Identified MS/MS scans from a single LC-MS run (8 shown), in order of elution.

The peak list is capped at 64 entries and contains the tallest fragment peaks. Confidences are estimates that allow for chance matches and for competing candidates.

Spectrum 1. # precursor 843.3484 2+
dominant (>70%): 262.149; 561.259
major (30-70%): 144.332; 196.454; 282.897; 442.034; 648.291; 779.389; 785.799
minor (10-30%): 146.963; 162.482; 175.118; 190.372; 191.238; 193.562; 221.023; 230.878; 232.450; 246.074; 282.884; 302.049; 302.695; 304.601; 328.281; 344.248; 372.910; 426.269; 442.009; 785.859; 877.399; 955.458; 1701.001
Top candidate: EAASTSDM[Oxidation]QTSPSDSR
How sure: 90%
Elemental formula: C63H104N20O32S | Protein: Si:ch73-173p19.1 (si:ch73-173p19.1, A0A671YFL1) | Order not shown by the fragments: E1-M8, Q9-T10, P12-D14
Assignments: 175.118 = y1 | 262.149 = y2 | 561.259 = y5 | 648.291 = y6 | 877.399 = y8

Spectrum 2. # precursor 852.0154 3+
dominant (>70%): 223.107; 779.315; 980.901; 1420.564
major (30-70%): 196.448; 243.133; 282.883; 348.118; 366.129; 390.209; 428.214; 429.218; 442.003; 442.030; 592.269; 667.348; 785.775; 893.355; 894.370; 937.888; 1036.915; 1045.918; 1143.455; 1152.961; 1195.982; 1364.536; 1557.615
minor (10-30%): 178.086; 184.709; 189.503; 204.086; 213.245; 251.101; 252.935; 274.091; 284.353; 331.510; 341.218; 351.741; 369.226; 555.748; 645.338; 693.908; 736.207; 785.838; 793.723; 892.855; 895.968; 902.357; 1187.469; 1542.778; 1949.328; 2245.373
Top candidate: YSDVESASSAHGGYSYGEDSDSGAR
How sure: 90%
Elemental formula: C104H148N30O46 | Protein: Alpha-adducin (ADD1, A0A671VUE0) | Order not shown by the fragments: V4-E5, S6-A10, G12-Y14, S15-Y16, G17-D19, S20-D21, S22-R25
Assignments: 390.209 = y4 | 592.269 = y6 | 893.355 = y9 | 1143.455 = y11 | 1420.564 = y14 | 1557.615 = y15 | 779.315 = y15^2 | 980.901 = y20^2 | 1195.982 = y24^2 | 251.101 = b2 | 366.129 = b3 | 892.855 = y18-H2O^2 | 1036.915 = y21-NH3^2 | 1187.469 = y24-NH3^2 | 348.118 = b3-H2O | 223.107 = a2

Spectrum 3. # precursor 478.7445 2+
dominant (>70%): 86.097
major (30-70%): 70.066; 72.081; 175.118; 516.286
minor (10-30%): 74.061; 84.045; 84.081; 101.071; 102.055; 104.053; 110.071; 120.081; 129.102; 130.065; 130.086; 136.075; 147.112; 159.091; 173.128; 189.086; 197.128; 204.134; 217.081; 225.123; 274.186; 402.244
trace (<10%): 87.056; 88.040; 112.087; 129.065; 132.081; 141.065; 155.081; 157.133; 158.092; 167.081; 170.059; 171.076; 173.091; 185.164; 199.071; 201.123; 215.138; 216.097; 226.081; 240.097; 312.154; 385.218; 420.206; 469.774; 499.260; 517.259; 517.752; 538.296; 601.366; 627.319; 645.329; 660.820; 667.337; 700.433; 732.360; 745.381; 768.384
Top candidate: [Gln->pyro-Glu]-QLSENQVR
How sure: 99%
Elemental formula: C39H65N13O15 | Protein: Serine/threonine-protein phosphatase (LOC115581371, A0A671UL29) | Order not shown by the fragments: Q1-L2
Assignments: 175.118 = y1 | 274.186 = y2 | 402.244 = y3 | 516.286 = y4 | 645.329 = y5 | 732.360 = y6 | 225.123 = b2 | 312.154 = b3 | 158.092 = y1-NH3 | 385.218 = y3-NH3 | 499.260 = y4-NH3 | 627.319 = y5-H2O | 84.045 = a1 | 197.128 = a2 | 173.128 = int. LS-CO | 189.086 = int. SE-CO | 199.071 = int. SE-H2O | 201.123 = int. LS | 217.081 = int. SE | 72.081 = imm. V | 86.097 = imm. L/I | 87.056 = imm. N | 101.071 = imm. Q | 102.055 = imm. E | 112.087 = imm. R-NH3

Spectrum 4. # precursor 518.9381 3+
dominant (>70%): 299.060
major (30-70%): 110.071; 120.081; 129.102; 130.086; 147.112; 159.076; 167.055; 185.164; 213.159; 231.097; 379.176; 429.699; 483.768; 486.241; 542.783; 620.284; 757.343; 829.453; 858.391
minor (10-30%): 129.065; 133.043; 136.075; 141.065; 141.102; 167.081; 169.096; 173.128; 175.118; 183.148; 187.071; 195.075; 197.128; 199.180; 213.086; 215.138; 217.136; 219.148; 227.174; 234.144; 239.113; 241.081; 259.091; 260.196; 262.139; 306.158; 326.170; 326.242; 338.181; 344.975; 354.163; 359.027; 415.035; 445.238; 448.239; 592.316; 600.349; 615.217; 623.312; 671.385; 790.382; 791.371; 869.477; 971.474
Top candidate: EELVLLTHGDSVDK
How sure: 99%
Elemental formula: C67H111N17O25 | Protein: GMP synthase [glutamine-hydrolyzing] (GMPS, A0A671YCN0) | Order not shown by the fragments: G9-D10, S11-V12
Assignments: 147.112 = y1 | 262.139 = y2 | 448.239 = y4 | 620.284 = y6 | 757.343 = y7 | 379.176 = y7^2 | 858.391 = y8 | 429.699 = y8^2 | 971.474 = y9 | 486.241 = y9^2 | 542.783 = y10^2 | 592.316 = y11^2 | 259.091 = b2 | 129.102 = y1-H2O | 130.086 = y1-NH3 | 241.081 = b2-H2O | 354.163 = b3-H2O | 231.097 = a2 | 326.242 = int. LVL | 110.071 = imm. H
Probable co-eluting peptide: C[Carbamidomethyl]TTDHISAAGPWLK, charge 3, m/z 519.59; its peaks: 260.196 = y2 | 600.349 = y5 | 615.217 = b5 | 671.385 = y6 | 829.453 = y8

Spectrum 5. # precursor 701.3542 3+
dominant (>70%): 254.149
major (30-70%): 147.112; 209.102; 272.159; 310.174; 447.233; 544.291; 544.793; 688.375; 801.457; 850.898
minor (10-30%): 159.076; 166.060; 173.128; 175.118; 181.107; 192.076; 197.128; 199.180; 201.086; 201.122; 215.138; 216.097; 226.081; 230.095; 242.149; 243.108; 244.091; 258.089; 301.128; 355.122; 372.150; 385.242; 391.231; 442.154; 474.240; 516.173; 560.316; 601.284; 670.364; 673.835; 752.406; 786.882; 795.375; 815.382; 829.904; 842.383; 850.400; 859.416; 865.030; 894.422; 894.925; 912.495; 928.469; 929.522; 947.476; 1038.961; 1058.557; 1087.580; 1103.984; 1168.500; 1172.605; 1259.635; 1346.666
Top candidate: ASLLQNESSNEQLQIHYK
How sure: 99%
Elemental formula: C90H144N26O32 | Protein: COP9 signalosome complex subunit 4 (COPS4, A0A671WMK1) | Order not shown by the fragments: A1-S2, N6-E7
Assignments: 147.112 = y1 | 310.174 = y2 | 447.233 = y3 | 560.316 = y4 | 688.375 = y5 | 801.457 = y6 | 929.522 = y7 | 1058.557 = y8 | 1172.605 = y9 | 1259.635 = y10 | 1346.666 = y11 | 673.835 = y11^2 | 795.375 = y13^2 | 159.076 = b2 | 272.159 = b3 | 385.242 = b4 | 912.495 = y7-NH3 | 850.400 = y14-H2O^2 | 850.898 = y14-NH3^2 | 254.149 = b3-H2O | 173.128 = int. SL-CO | 201.122 = int. SL | 216.097 = int. NE-CO | 226.081 = int. NE-H2O | 242.149 = int. LQ | 243.108 = int. QN | 244.091 = int. NE | 301.128 = int. HY | 372.150 = int. QNE

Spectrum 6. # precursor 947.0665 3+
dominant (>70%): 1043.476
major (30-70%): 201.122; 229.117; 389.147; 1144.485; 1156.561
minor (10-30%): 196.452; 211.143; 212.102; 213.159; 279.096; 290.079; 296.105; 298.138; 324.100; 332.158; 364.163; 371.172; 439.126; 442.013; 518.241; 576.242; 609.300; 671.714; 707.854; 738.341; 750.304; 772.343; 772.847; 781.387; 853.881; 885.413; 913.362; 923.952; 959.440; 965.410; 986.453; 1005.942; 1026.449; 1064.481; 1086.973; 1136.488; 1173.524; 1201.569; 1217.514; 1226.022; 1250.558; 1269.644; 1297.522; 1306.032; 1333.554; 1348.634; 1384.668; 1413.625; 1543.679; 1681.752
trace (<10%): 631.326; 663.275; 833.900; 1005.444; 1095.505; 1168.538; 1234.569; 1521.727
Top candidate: VEC[Carbamidomethyl]YDYDNDGSHDLIGTFETTMTR
How sure: 99%
Elemental formula: C119H175N31O46S2 | Protein: Copine-3 (CPNE3, A0A671Z1F3) | Order not shown by the fragments: V1-E2, D7-S11, T20-R24
Assignments: 609.300 = y5 | 738.341 = y6 | 885.413 = y7 | 986.453 = y8 | 1043.476 = y9 | 1156.561 = y10 | 1269.644 = y11 | 1384.668 = y12 | 1521.727 = y13 | 1005.444 = y18^2 | 1086.973 = y19^2 | 1144.485 = y20^2 | 1226.022 = y21^2 | 1306.032 = y22^2 | 229.117 = b2 | 389.147 = b3 | 1026.449 = y9-NH3 | 1217.514 = y21-NH3^2 | 1297.522 = y22-NH3^2 | 201.122 = a2 | 279.096 = int. YD | 290.079 = int. EC[Carbamidomethyl] | 296.105 = int. C[Carbamidomethyl]Y-CO | 324.100 = int. C[Carbamidomethyl]Y | 439.126 = int. C[Carbamidomethyl]YD | 1005.942 = y18^2 isotope

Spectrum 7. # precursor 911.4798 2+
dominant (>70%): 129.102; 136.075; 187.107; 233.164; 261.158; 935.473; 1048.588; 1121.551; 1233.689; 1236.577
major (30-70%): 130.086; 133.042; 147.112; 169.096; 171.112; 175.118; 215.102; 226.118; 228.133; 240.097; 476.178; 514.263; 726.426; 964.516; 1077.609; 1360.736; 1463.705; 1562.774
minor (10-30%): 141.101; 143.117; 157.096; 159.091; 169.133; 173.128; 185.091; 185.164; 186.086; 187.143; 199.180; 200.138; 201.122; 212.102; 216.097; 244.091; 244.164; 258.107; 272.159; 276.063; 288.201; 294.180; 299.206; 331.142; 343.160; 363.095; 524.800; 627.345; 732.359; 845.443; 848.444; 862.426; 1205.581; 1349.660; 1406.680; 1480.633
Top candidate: LSC[Carbamidomethyl]DIGVISVQAALYGR
How sure: 90%
Elemental formula: C79H132N22O25S | Protein: SUEL-type lectin domain-containing protein (LOC115584335, A0A671TZP2) | Order not shown by the fragments: L1-S2, C3-D4, G6-I8, S9-G16
Assignments: 175.118 = y1 | 964.516 = y9 | 1233.689 = y12 | 201.122 = b2 | 476.178 = b4 | 173.128 = a2 | 133.042 = imm. C(cam) | 136.075 = imm. Y

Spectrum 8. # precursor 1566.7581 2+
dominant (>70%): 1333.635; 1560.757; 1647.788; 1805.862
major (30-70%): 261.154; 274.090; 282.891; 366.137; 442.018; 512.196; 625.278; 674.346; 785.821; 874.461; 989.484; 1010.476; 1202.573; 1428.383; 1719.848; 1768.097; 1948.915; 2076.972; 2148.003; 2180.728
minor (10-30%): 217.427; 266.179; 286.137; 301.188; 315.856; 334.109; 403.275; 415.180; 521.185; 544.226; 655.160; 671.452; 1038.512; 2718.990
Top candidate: EAVDDLGATLAEAASASGAVGGMVDSINDAINK
How sure: 90%
Elemental formula: C129H214N36O52S | Protein: Talin 1 (TLN1, A0A671YKR0) | Order not shown by the fragments: E1-D4, D5-L10, E12-A14, S15-A16, G18-V20, G21-V24, S26-I27, N28-I31, N32-K33
Assignments: 261.154 = y2 | 674.346 = y6 | 874.461 = y8 | 989.484 = y9 | 1333.635 = y13 | 1560.757 = y16 | 1647.788 = y17 | 1805.862 = y19 | 2076.972 = y22 | 2148.003 = y23 | 415.180 = b4 | 1202.573 = y11-NH3 | 512.196 = b5-H2O | 625.278 = b6-H2O | 1038.512 = b11-H2O | 286.137 = int. AVD

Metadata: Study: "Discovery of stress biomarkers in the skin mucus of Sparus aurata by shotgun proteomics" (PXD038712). This one is from Sparus aurata. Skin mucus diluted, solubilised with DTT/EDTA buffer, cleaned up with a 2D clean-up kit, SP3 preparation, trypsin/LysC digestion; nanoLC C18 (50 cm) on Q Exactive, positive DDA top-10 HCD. Experimental condition: material: skin mucus; treatment: hypoxia. enzyme=trypsin. The mass spectrometer used for acquisition was Q Exactive.